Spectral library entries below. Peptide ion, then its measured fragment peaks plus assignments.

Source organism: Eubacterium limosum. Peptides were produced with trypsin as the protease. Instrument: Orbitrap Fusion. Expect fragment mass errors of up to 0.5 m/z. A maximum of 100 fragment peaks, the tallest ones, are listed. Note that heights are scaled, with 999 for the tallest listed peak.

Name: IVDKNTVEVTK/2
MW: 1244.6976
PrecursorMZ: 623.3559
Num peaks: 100
213.25 61 b2
214.06 57
226.23 67
248.22 55 y2
329.35 48 y3-H2O
347.34 202 y3
440.69 38
450.84 42
459.68 120
460.66 52
470.62 54
499.68 72
508.57 183
513.81 57
517.49 999 y9 2+
518.35 86
527.86 57
537.65 47
543.54 47
547.20 34
549.00 87
553.21 62
554.43 77
555.15 61
558.56 145
565.05 151
565.69 66
566.70 168
567.30 150
570.31 85 b5
571.94 80
574.29 36
575.95 208
577.06 52
581.47 150
582.83 32
585.46 75
587.65 100
588.75 115
591.10 136
591.97 102
593.12 97
594.02 233
596.41 277
597.57 249
598.35 43
599.25 85
600.24 113
601.10 172
602.67 101
603.60 176
604.87 639
605.77 816
608.06 227
608.90 140
610.98 42
612.07 471
613.63 427
614.33 737 prec-H2O 2+
615.21 407
616.98 156
632.34 45
638.49 33
669.94 51
671.41 34 b6
676.51 117 y6
677.37 78
678.24 69
687.52 75
688.82 42
689.60 53
691.64 91
700.61 66
713.31 77
716.91 86
744.84 45
768.26 47
770.66 62 b7
773.04 37
784.49 41
790.44 523 y7
791.63 51 y7 isotope
834.07 35
836.46 34
859.96 45
860.77 37
881.41 35
887.66 34
899.54 66 b8
900.69 39
918.58 106 y8
970.85 42
998.60 240 b9
999.41 45 b9 isotope
1016.34 59
1033.72 455 y9
1034.67 99 y9 isotope
1081.71 44 b10-H2O
1087.42 70
1100.52 134
ID confidence: high, 99%

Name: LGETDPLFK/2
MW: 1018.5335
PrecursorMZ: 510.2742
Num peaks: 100
147.09 17
170.07 13
171.07 151 b2
172.17 13
175.20 14
187.15 30
195.13 16
203.15 12
205.11 15
213.13 20
231.21 22
252.59 16
270.21 43
272.20 31 a3
276.33 14
284.23 13
288.16 29
294.25 133 y2
295.23 21
300.21 136 b3
301.26 18
310.21 15
328.21 57
332.22 12
334.20 15
345.35 16
383.27 40 b4-H2O
385.17 11
396.01 39
401.29 92 b4
402.28 14 b4 isotope
403.25 15
407.42 69 y3
416.43 129 y7-H2O 2+
425.23 79 y7 2+
425.91 35
427.29 32
445.03 76
446.26 40
447.31 50
448.26 35
453.51 18
459.96 39
470.37 42
471.36 13
472.56 14
475.75 27
479.38 15
480.13 17
481.47 130
486.36 13
487.49 18
488.47 233
492.45 62
498.29 82 b5-H2O
499.42 18 b5-H2O isotope
501.48 999 prec-H2O 2+
504.37 469 y4
505.34 90 y4 isotope
516.28 74 b5
517.31 27 b5 isotope
538.37 48
541.54 19
571.35 58
572.39 97
573.39 75
574.35 48
593.43 75
594.38 24
614.65 18
619.45 263 y5
620.44 73 y5 isotope
623.50 16
685.38 43
686.42 27
687.51 14
692.48 58
693.43 27
720.43 587 y6
721.41 203 y6 isotope
722.26 12
726.43 64 b7
727.41 22 b7 isotope
814.53 36
815.53 31
816.53 39
821.51 23
831.50 43 y7-H2O
832.57 17 y7-H2O isotope
849.47 403 y7
850.49 162 y7 isotope
855.51 21 b8-H2O
873.49 114 b8
874.47 51 b8 isotope
878.50 94
879.53 40
888.49 51 y8-H2O
889.52 24
906.51 470 y8
907.49 213 y8 isotope
ID confidence: high, 99%

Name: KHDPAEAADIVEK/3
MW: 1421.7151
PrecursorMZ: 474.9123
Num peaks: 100
191.15 48
204.17 34
261.36 52
270.17 101
275.30 118 b5 2+
276.29 35
288.27 36
310.82 45
316.84 73
330.98 80
337.64 39
339.81 137 b6 2+
352.36 61
362.17 37
364.23 34
366.71 45
373.42 60
375.36 354 y3 or b7 2+
381.28 156 b3
388.51 35
399.62 59
408.95 59
410.66 150 b8 2+
411.30 59
417.11 46
419.09 67
422.41 65
423.46 40
428.55 59
429.67 52
431.13 37
433.62 67
438.63 41
439.56 173
440.37 180
441.87 47
442.57 48
443.60 50
444.34 103
445.21 34
448.30 778
449.22 193
450.13 51
451.01 38
451.93 60
452.81 115
453.57 37
454.24 120
455.01 53
455.63 65
456.54 145
457.38 153
459.11 67
459.82 118
460.78 123
461.68 460
462.56 117
463.45 275
465.87 999
466.95 184
468.07 195
469.01 279
469.80 84
488.37 85 y4
513.13 55
521.75 226 y10 2+
522.41 239
524.86 66 b10 2+
530.28 85
532.30 63 b5-NH3
533.31 35
549.41 69 b5
550.44 41
571.37 51
574.96 60
577.39 42
584.97 34
589.28 74
590.83 46
602.76 46
603.42 317 y5
604.42 127 y5 isotope
631.21 58
639.00 147 b12 2+ or y12-H2O 2+
647.58 62
648.43 53
650.45 46
674.39 220 y6
675.54 87 y6 isotope
676.32 40
678.22 76
679.30 159
680.27 66
745.44 223 y7
746.36 148
747.38 56
816.42 283
817.43 105
819.45 41
874.51 65 y8
ID confidence: high, 99%

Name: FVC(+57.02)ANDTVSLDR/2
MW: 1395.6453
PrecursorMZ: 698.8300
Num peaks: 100
219.22 44 a2
247.15 38 b2
290.13 45 y2
379.18 23 a3
387.16 24
403.19 35
407.13 135 b3
408.12 25 b3 isotope
461.00 44
478.25 53 b4
490.29 394 y4
491.23 65 y4 isotope
560.80 36
567.00 122 y10-H2O 2+
567.88 42
569.72 21
575.97 945 y10 2+
577.04 30
589.38 86 y5
591.64 81
592.31 37 b5
593.16 21
618.93 21
625.50 28
627.48 36
628.57 260
629.35 53
633.87 35
640.19 27
643.41 23
644.54 33
646.00 144
646.96 34
657.28 64
658.69 33
662.29 39
663.02 999
663.84 390
667.26 37
668.43 24
671.92 64
673.15 51
676.15 45
677.15 78
678.32 56
681.28 130
682.14 29
685.66 30
686.50 29
687.56 54
688.81 45
690.18 421 prec-H2O 2+
691.04 62
692.07 38
747.28 22
750.58 24
774.40 24
778.79 40
779.55 37
791.54 30
803.55 67
804.63 35
805.45 129 y7
806.63 67 y7 isotope
808.42 41 b7
830.54 42
854.56 43
855.24 25
856.39 53
857.41 40
858.42 35
860.65 26
886.12 33
887.20 88
889.63 32
890.37 59 b8-NH3
891.49 26 b8-NH3 isotope
901.48 22 y8-H2O
906.19 33
907.45 84 b8
908.39 31 b8 isotope
919.51 220 y8
920.52 63 y8 isotope
933.37 25
990.54 253 y9
991.48 109 y9 isotope
994.51 23 b9
996.01 25
1090.69 27
1107.61 43 b10
1133.56 20 y10-NH3
1134.45 25
1150.59 292 y10
1151.59 141 y10 isotope
1152.43 25
1222.66 32 b11
1223.62 22 b11 isotope
1233.83 28
1290.81 28
1291.80 33
ID confidence: high, 99%

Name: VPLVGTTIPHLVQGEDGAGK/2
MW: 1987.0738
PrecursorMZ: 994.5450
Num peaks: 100
323.35 25
332.17 25 y4
447.26 28 y5
567.33 28 b6
604.61 94 y12 2+
605.57 30
633.17 51
636.46 24
650.44 51 b7-H2O
664.60 81
718.73 32
744.33 25
745.72 140
753.40 53
754.73 31
761.74 41
763.56 65 b8-H2O
764.44 54
781.48 119 b8
782.56 32 b8 isotope
813.63 31
819.56 41
831.06 31
839.98 76
844.80 99
845.64 67
852.68 30
856.70 26
857.87 35
860.42 117 y9
870.66 24
887.63 25
895.30 31
910.59 37
930.53 58
933.18 108
936.09 67
939.54 73
942.10 161
945.60 25
946.53 79
952.01 93
953.50 39
956.52 41
959.43 172
960.33 49
961.91 47
963.30 73
964.51 63
967.70 44
968.60 208
970.53 33
973.01 29
973.99 110
974.95 72
976.50 128
977.62 68
982.45 24
984.80 43
985.72 390 prec-H2O 2+
986.83 67
1020.61 25
1025.59 25
1040.60 39
1047.79 35
1056.46 26
1061.90 31
1111.04 55
1119.65 24
1128.82 85 b11
1129.88 35 b11 isotope
1178.63 42
1188.46 38
1189.63 55 y12-H2O
1207.69 999 y12
1208.69 298 y12 isotope
1209.80 48
1227.93 81 b12
1228.78 33 b12 isotope
1231.50 34
1259.75 28
1305.61 53
1311.28 36
1312.91 31
1320.82 114 y13
1321.68 24 y13 isotope
1342.31 30
1352.39 25
1355.90 71 b13
1356.81 54 b13 isotope
1376.77 28
1421.88 29 y14
1422.83 62
1449.79 31
1522.81 27 y15
1542.16 50 b15
1580.02 103 y16
1580.87 59 y16 isotope
1656.94 101 b16
1658.04 58 b16 isotope
ID confidence: high, 99%